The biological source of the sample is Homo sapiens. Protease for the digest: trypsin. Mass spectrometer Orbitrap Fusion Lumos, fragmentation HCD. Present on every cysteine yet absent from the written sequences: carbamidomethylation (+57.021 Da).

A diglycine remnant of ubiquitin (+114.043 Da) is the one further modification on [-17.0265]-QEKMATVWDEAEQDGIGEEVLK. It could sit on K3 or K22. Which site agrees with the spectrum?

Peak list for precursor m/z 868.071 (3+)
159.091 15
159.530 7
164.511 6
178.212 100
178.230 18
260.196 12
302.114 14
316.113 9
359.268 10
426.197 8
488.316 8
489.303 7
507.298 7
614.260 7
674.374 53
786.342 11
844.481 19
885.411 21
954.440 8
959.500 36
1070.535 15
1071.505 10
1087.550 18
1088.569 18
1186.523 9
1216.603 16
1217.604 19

ion(s): y6 at 674.374, b7 at 885.411 and y9 at 959.500 | fits: K3 | does not fit: K22. Localized to K3: [-17.0265]-QEK[+114.0429]MATVWDEAEQDGIGEEVLK.

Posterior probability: 99%
Annotated peaks:
m/z 674.374: y6
m/z 959.500: y9
m/z 885.411: b7
m/z 1217.604: y11 13C
m/z 844.481: y8
m/z 1087.550: y10
m/z 1216.603: y11
m/z 1070.535: y10-NH3
m/z 159.091: Imm-W
m/z 302.114: int. WD
m/z 260.196: y2
m/z 786.342: b6
m/z 1071.505: b8
m/z 359.268: y3
m/z 1186.523: b9
m/z 316.113: int. DEA
m/z 488.316: y4
m/z 614.260: b4